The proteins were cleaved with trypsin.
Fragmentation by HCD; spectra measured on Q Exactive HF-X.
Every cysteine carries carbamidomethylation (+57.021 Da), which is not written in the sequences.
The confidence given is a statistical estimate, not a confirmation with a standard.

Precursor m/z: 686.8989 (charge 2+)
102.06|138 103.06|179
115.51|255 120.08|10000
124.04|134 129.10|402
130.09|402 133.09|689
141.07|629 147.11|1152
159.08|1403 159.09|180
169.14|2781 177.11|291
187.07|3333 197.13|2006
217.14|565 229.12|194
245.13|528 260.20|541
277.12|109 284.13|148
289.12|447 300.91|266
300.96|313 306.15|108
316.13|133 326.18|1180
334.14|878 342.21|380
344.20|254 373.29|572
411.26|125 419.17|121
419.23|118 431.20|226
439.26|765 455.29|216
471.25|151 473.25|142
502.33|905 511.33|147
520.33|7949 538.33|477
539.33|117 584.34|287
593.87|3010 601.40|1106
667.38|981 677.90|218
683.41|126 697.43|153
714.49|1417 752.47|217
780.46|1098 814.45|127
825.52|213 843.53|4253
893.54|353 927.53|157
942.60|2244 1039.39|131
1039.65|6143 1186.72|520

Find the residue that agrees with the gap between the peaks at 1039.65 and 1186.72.
A difference of 147.07 is observed; it matches phenylalanine (F), residue mass 147.07.

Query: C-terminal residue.
The residue is lysine (K).

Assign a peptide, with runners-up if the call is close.
GEFPVELVELLK
Confidence in the match: confident

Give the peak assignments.
immonium F = 120.08 | y9 2+ = 520.33 | y9 = 1039.65 | y7 = 843.53 | b2 = 187.07 | y10 2+ = 593.87 | internal-PV-CO = 169.14 | y8 = 942.60 | internal-PV = 197.13 | y6 = 714.49 | a2 = 159.08 | internal-PVE = 326.18 | y1 = 147.11 | y5 = 601.40 | internal-PVELVE = 667.38 | y4 = 502.33 | b3 = 334.14 | internal-PVEL = 439.26 | y3 = 373.29 | internal-FP-CO = 217.14 | y2 = 260.20 | internal-FP = 245.13 | y10 = 1186.72 | internal-PVELV = 538.33 | y1-NH3 = 130.09 | y1-H2O = 129.10 | internal-VEL = 342.21 | internal-FPV = 344.20 | b4 = 431.20 | parent-H2O 2+ = 677.90 | internal-LVEL = 455.29 | y7-H2O = 825.52 | internal-VE = 229.12 | internal-ELVE = 471.25 | y9-H2O 2+ = 511.33 | internal-EFPV = 473.25 | immonium E = 102.06 | b3-H2O = 316.13 | internal-EF = 277.12 | a3 = 306.15

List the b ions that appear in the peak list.
b2, b3 and b4.

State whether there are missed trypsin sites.
No.